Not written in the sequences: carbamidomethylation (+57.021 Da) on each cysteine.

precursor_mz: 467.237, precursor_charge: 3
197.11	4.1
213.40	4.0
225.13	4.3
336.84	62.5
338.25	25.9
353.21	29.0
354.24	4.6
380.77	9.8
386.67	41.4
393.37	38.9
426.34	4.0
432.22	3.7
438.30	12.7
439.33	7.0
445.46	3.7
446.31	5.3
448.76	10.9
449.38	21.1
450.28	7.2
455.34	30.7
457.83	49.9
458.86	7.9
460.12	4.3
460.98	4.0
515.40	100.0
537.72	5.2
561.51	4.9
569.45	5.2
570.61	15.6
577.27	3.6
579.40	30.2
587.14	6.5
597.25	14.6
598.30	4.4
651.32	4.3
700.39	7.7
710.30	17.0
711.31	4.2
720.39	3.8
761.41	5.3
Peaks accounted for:
mz,ion
426.34,y4
336.84,y6^2+
393.37,y7^2+
457.83,y8^2+
515.40,y9^2+
579.40,y10^2+
386.67,y10^3+
438.30,b7^2+
448.76,y8-18^2+
380.77,y10-18^3+
353.21,b3-18
597.25,b5-18
710.30,b6-18
570.61,y10-18^2+ or y10-17^2+
711.31,b6-18 13C
Top hit: EIQDELFVHGGR
Probability correct: 0.99
Other candidates: n/a
Elemental formula: C61H94N18O20
Theoretical neutral mass: 1398.6892 Da
Intensity explained: 70%
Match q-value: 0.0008
Measured neutral mass: 1398.689 Da

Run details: This one is from Magallana gigas. The sample: material: gill mitochondria; extract: phosphoprotein-enriched mitochondrial proteins. Enzyme: trypsin. Fragment tolerance: 0.5 m/z.